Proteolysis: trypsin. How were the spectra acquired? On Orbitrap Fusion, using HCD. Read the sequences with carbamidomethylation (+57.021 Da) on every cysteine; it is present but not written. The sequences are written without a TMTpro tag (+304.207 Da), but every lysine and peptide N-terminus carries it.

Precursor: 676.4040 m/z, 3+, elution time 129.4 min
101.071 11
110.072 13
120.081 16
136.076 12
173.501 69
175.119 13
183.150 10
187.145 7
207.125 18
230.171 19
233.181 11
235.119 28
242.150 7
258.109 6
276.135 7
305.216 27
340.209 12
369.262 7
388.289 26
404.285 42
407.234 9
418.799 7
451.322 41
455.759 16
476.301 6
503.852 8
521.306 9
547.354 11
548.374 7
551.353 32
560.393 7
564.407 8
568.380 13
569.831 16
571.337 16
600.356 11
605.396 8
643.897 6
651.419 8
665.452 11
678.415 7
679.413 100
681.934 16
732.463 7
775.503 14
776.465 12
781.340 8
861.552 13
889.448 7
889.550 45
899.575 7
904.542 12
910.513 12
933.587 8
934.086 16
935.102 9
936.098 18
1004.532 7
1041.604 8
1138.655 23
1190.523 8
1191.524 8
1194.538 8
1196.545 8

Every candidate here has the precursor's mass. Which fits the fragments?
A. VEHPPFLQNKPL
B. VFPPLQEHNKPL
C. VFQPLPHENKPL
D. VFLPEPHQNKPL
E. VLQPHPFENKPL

C fits best. Matching the b and y ions to the spectrum gives 3 for A, 5 for B, 11 for C, 3 for D and 3 for E.

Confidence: 99%
Peak labels: 101.071: imm Q, 110.072: imm H, 120.081: imm F, 305.216: whole tag, 404.285: b1, 521.306: y6^2, 551.353: b2, 569.831: y7^2, 651.419: a3, 679.413: b3, 775.503: y4, 776.465: b4, 861.552: a5, 889.550: b5, 904.542: y5, 910.513: int. PHENK, 1041.604: y6, 1138.655: y7